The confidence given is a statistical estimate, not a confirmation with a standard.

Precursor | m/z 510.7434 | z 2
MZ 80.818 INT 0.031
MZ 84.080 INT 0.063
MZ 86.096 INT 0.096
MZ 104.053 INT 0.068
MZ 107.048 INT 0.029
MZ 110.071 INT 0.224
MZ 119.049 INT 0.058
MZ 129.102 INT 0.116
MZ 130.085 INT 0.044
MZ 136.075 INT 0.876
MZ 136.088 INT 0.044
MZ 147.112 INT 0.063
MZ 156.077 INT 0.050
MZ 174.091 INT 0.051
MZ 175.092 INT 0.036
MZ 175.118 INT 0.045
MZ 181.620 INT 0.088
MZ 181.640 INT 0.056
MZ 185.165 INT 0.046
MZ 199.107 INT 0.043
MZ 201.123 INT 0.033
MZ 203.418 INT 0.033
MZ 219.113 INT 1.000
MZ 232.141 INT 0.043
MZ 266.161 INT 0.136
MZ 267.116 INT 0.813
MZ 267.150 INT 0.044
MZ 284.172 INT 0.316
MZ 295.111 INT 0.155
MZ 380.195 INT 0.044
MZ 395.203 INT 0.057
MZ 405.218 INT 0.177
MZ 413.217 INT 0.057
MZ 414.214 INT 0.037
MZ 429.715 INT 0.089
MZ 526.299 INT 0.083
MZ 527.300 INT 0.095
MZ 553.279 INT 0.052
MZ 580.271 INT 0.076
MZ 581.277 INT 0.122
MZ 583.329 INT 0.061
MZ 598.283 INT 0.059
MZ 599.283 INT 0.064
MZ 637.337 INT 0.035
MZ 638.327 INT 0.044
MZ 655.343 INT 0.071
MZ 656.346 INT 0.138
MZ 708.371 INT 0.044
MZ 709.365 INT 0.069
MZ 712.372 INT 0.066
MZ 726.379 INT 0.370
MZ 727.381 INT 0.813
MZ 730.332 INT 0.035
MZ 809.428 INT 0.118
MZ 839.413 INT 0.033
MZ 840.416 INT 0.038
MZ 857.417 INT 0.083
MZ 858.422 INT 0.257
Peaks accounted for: y1 = 147.112 | y2 = 284.172 | y3 = 413.217 | y4 = 526.299 | y5 = 655.343 | y6 = 726.379 | y7 = 857.417 | b2 = 295.111 | y1-H2O = 129.102 | y1-NH3 = 130.085 | y2-H2O = 266.161 | y3-H2O = 395.203 | y5-H2O = 637.337 | y6-H2O = 708.371 | y7-H2O = 839.413 | a2 = 267.116 | internal-LEH = 380.195 | immonium K-NH3 = 84.080 | immonium L/I = 86.096 | immonium M = 104.053 | immonium H = 110.071 | immonium Y = 136.075
Interpretation: YMAELEHK
Estimated confidence: confident, 99%
Chemical formula: C45H69N11O14S | Monoisotopic mass: 1019.4746 Da | Mass error: -2.3 ppm | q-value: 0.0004 | Observed mass: 1019.472 Da

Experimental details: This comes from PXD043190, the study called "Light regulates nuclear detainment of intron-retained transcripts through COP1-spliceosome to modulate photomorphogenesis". The sample material stems from Arabidopsis thaliana. Conditions of this sample: genotype: DCS3 overexpression (HA tag); treatment: immunoprecipitation bait DCS3 (HA tag). The enzyme used for digestion was trypsin. Peptides were fragmented with HCD and the spectra were recorded on Orbitrap Fusion.